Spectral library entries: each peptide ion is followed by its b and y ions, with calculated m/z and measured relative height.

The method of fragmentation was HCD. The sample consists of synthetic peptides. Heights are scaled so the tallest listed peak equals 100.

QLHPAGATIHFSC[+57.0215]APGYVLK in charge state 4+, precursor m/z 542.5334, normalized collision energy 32
'147.113': 20 <y1> / '260.197': 22 <y2> / '338.705': 48 <y6(2+)> / '359.265': 9 <y3>
'379.209': 22 <b3> / '420.888': 1 <b12(3+)> / '513.778': 6 <b10(2+)> / '522.329': 7 <y4>
'579.350': 25 <y5> / '596.975': 7 <y17(3+)> / '604.320': 5 <b6> / '630.828': 21 <b12(2+)>
'639.819': 8 <y11(2+)> / '676.403': 100 <y6> / '696.361': 2 <y12(2+)> / '710.843': 6 <b13(2+)>
'746.362': 6 <b14(2+)> / '746.884': 6 <y13(2+)> / '747.440': 5 <y7> / '776.405': 2 <b8>
'810.914': 10 <y15(2+)> / '823.399': 5 <b16(2+)> / '846.432': 6 <y16(2+)> / '889.489': 4 <b9>
'894.959': 8 <y17(2+)> / '907.471': 6 <y8> / '994.503': 14 <y9> / '1141.571': 9 <y10>

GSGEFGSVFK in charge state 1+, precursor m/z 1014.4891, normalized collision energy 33
'145.061': 8 <b2> / '147.113': 36 <y1> / '294.181': 100 <y2> / '331.125': 39 <b4>
'393.250': 41 <y3> / '478.193': 30 <b5> / '480.282': 49 <y4> / '535.215': 16 <b6>
'537.303': 73 <y5> / '622.247': 26 <b7> / '684.372': 66 <y6> / '721.315': 14 <b8>
'813.414': 8 <y7> / '868.384': 5 <b9> / '870.436': 17 <y8> / '957.468': 8 <y9>

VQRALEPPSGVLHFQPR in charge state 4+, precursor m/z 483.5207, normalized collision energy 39
'175.119': 15 <y1> / '192.621': 8 <b3(2+)> / '228.134': 12 <b2> / '272.172': 35 <y2>
'284.682': 2 <b5(2+)> / '342.682': 42 <y5(2+)> / '349.203': 4 <b6(2+)> / '379.877': 9 <y10(3+)>
'384.235': 31 <b3> / '397.730': 2 <b7(2+)> / '399.224': 16 <y6(2+)> / '400.230': 30 <y3>
'412.228': 10 <y11(3+)> / '448.759': 3 <y7(2+)> / '455.272': 34 <b4> / '477.269': 18 <y8(2+)>
'520.785': 38 <y9(2+)> / '547.299': 97 <y4> / '568.357': 51 <b5> / '569.312': 51 <y10(2+)>
'611.336': 1 <y16(3+)> / '617.838': 27 <y11(2+)> / '682.359': 2 <y12(2+)> / '684.358': 100 <y5>
'697.399': 96 <b6> / '794.452': 2 <b7> / '797.442': 62 <y6> / '896.510': 7 <y7>
'953.532': 19 <y8> / '1035.558': 2 <b10> / '1040.564': 31 <y9> / '1137.616': 16 <y10>

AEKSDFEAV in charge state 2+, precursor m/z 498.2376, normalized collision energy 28
'118.086': 94 <y1> / '189.123': 89 <y2> / '201.087': 23 <b2> / '318.166': 2 <y3>
'329.182': 5 <b3> / '339.658': 4 <b6(2+)> / '398.198': 2 <y7(2+)> / '404.180': 25 <b7(2+)>
'416.214': 4 <b4> / '439.698': 4 <b8(2+)> / '531.241': 17 <b5> / '678.309': 69 <b6>
'795.388': 24 <y7> / '807.352': 100 <b7> / '878.389': 56 <b8> / '924.431': 3 <y8>

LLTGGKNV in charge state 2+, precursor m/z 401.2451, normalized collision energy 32
'118.086': 7 <y1> / '227.175': 46 <b2> / '232.129': 11 <y2> / '288.161': 4 <y6(2+)>
'328.223': 3 <b3> / '342.706': 4 <b7(2+)> / '360.224': 19 <y3> / '417.246': 19 <y4>
'474.267': 39 <y5> / '575.315': 100 <y6> / '684.404': 4 <b7> / '688.399': 15 <y7>

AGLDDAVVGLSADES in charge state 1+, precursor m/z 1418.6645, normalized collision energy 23
'357.177': 3 <b4> / '421.157': 1 <y4> / '472.204': 6 <b5> / '508.189': 3 <y5>
'543.241': 8 <b6> / '621.273': 2 <y6> / '642.309': 54 <b7> / '678.294': 34 <y7>
'741.378': 100 <b8> / '777.362': 95 <y8> / '798.399': 41 <b9> / '876.431': 17 <y9>
'911.483': 99 <b10> / '947.468': 7 <y10> / '998.515': 35 <b11> / '1062.495': 3 <y11>
'1069.552': 16 <b12> / '1177.522': 3 <y12> / '1184.579': 31 <b13> / '1290.606': 2 <y13>
'1313.622': 43 <b14>

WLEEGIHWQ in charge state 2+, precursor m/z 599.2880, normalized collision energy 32
'147.076': 8 <y1> / '300.171': 27 <b2> / '333.156': 18 <y2> / '429.213': 11 <b3>
'470.215': 67 <y3> / '640.320': 25 <y5> / '769.363': 31 <y6> / '865.420': 10 <b7>
'898.405': 100 <y7> / '1011.489': 59 <y8>

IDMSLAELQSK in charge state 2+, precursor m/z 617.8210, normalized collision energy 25
'147.113': 7 <y1> / '229.118': 60 <b2> / '234.145': 14 <y2> / '360.159': 13 <b3>
'362.203': 11 <y3> / '394.729': 3 <y7(2+)> / '447.191': 17 <b4> / '475.287': 19 <y4>
'503.766': 23 <y9(2+)> / '560.275': 9 <b5> / '561.279': 3 <y10(2+)> / '604.330': 35 <y5>
'631.312': 5 <b6> / '675.367': 100 <y6> / '760.355': 5 <b7> / '788.451': 52 <y7>
'873.439': 2 <b8> / '875.483': 75 <y8> / '1001.497': 2 <b9> / '1006.524': 64 <y9>
'1121.551': 44 <y10>

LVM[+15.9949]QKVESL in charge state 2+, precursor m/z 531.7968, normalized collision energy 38
'132.102': 83 <y1> / '213.160': 77 <b2> / '219.134': 100 <y2> / '308.678': 1 <b5(2+)>
'348.177': 4 <y3> / '358.212': 3 <b6(2+)> / '360.195': 28 <b3> / '425.721': 6 <y7(2+)>
'447.245': 3 <y4> / '466.250': 2 <b8(2+)> / '488.254': 14 <b4> / '575.340': 56 <y5>
'616.349': 7 <b5> / '703.398': 18 <y6> / '715.417': 12 <b6> / '844.460': 7 <b7>
'850.434': 40 <y7> / '931.492': 3 <b8> / '949.502': 5 <y8>

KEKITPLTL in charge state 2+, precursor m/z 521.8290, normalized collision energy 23
'132.102': 11 <y1> / '233.150': 58 <y2> / '405.758': 21 <b7(2+)> / '443.286': 21 <y4>
'456.282': 100 <b8(2+)> / '499.324': 11 <b4> / '544.334': 11 <y5> / '600.372': 26 <b5>
'785.513': 5 <y7> / '810.508': 63 <b7> / '911.556': 16 <b8> / '914.556': 16 <y8>

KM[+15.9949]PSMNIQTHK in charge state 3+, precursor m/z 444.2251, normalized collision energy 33
'147.113': 100 <y1> / '230.615': 7 <b4(2+)> / '276.138': 53 <b2> / '284.172': 87 <y2>
'313.685': 10 <y5(2+)> / '385.219': 93 <y3> / '460.222': 90 <b4> / '513.278': 90 <y4>
'528.269': 20 <y9(2+)> / '591.263': 40 <b5> / '626.362': 67 <y5> / '705.306': 50 <b6>
'740.405': 37 <y6> / '818.390': 10 <b7> / '871.445': 20 <y7> / '958.477': 20 <y8>